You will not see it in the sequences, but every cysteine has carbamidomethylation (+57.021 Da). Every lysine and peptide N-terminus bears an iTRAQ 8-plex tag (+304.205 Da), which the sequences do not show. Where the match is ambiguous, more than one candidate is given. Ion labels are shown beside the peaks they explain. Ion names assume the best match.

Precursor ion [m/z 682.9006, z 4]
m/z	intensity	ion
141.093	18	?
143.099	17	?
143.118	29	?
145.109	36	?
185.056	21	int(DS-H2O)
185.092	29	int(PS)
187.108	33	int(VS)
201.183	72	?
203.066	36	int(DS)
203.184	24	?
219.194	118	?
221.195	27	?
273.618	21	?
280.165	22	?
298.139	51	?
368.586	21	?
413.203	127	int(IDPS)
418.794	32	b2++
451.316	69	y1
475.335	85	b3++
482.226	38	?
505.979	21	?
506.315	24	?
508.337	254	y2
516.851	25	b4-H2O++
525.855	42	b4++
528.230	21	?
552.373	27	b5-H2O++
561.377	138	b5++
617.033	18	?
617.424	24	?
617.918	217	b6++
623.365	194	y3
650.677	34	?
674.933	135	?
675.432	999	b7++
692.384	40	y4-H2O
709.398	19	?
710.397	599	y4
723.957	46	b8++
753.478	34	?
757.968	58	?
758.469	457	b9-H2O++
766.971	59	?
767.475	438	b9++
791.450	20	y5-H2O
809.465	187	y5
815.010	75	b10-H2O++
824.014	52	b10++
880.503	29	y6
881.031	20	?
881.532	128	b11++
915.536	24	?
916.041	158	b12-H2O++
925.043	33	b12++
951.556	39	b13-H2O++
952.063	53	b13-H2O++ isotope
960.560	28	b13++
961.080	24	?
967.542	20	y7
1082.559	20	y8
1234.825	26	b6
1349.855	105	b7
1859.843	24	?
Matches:
1. KVLTAIDPSIDSAVSDGK, confident, 99%
PTMs: only the fixed ones; Elemental formula: C99[13C]21H206N29[15N]3O38; Theoretical neutral mass: 2727.5786 Da; Share of listed intensity explained: 83%; Observed mass: 2727.573 Da; Order not shown by the fragments: K1-V2

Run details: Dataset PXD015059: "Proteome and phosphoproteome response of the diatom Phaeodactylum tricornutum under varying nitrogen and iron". Sample from Phaeodactylum tricornutum. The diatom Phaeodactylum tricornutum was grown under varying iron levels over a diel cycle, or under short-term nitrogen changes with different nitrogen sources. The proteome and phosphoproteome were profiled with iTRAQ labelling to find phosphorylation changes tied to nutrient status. The sample: material: cells; fraction: fraction 2. Data acquired on LTQ Orbitrap Velos.